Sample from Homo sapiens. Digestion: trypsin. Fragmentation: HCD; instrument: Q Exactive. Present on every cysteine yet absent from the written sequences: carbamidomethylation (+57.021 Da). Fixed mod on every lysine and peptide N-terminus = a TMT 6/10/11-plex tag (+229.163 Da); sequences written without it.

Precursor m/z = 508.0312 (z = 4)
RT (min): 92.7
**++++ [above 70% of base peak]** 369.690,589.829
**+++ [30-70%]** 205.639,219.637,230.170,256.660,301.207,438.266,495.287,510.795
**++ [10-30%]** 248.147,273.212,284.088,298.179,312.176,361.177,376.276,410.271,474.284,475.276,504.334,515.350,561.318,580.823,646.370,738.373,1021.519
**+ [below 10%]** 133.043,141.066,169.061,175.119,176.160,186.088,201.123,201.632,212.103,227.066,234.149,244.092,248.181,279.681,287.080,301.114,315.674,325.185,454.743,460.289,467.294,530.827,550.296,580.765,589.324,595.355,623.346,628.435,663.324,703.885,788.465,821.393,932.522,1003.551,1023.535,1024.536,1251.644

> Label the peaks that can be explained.
376.276,y1
298.179,y5+++
475.276,y6++
510.795,y7++
561.318,y8++
589.829,y9++
646.370,y10++
703.885,y11++
301.207,b1
438.266,b2
219.637,b2++
495.287,b3
248.147,b3++
623.346,b4
312.176,b4++
738.373,b5
369.690,b5++
454.743,b7++
515.350,y2-NH3
628.435,y3-NH3
788.465,y4-NH3
932.522,y6-NH3
1003.551,y7-NH3
580.823,y9-H2O++
361.177,b5-NH3++
273.212,a1
410.271,a2
467.294,a3
595.355,a4
186.088,int(GQ)
244.092,int(QD)
301.114,int(GQD)
133.043,imm C(cam)
230.170,whole tag

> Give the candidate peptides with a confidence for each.
AHGQDLGTAGSCLRK - very high

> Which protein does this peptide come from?
Collagen alpha-1(IV) chain (COL4A1, P02462), residues 1482 to 1496.